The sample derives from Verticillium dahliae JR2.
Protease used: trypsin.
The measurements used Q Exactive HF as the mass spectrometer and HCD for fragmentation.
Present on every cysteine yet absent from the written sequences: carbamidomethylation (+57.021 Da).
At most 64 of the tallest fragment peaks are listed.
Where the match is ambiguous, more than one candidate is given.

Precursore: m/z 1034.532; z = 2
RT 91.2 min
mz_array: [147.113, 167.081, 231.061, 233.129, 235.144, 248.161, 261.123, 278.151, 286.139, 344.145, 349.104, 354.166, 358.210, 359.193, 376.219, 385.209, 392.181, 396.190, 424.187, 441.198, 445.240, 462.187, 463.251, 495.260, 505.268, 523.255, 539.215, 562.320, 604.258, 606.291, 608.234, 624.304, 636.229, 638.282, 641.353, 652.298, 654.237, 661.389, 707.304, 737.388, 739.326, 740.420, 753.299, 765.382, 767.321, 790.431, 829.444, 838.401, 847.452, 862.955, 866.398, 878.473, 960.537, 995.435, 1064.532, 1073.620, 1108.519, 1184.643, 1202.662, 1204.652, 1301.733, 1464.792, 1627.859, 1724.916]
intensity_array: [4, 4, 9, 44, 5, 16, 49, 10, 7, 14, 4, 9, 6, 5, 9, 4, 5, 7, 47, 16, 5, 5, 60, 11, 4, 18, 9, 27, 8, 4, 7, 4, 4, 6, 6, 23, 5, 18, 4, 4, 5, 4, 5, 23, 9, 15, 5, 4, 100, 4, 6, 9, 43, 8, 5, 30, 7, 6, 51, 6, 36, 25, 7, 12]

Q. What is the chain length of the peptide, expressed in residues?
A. Residue count: 18.

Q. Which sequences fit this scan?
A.
1. DDLPYYVELLGEVVSQTK (very strong)

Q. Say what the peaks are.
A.
* 147.113 = y1
* 231.061 = b2
* 233.129 = internal PY-CO
* 248.161 = y2
* 261.123 = internal PY
* 286.139 = internal GEV
* 344.145 = b3
* 358.210 = y3-H2O
* 359.193 = y3-NH3
* 376.219 = y3
* 385.209 = internal GEVV
* 392.181 = internal YVE
* 424.187 = internal PYY
* 441.198 = b4
* 445.240 = y4-H2O
* 463.251 = y4
* 505.268 = internal YVEL
* 523.255 = internal PYYV
* 562.320 = y5
* 604.258 = b5
* 652.298 = internal PYYVE
* 661.389 = y6
* 739.326 = a6
* 765.382 = internal PYYVEL
* 767.321 = b6
* 790.431 = y7
* 829.444 = y8-H2O
* 838.401 = a7
* 847.452 = y8
* 862.955 = y15^2
* 866.398 = b7
* 960.537 = y9
* 995.435 = b8
* 1073.620 = y10
* 1108.519 = b9
* 1184.643 = y11-H2O
* 1202.662 = y11
* 1301.733 = y12
* 1464.792 = y13
* 1627.859 = y14
* 1724.916 = y15

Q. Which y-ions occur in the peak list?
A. y1, y2, y3, y4, y5, y6, y7, y8, y9, y10, y11, y12, y13, y14 and y15.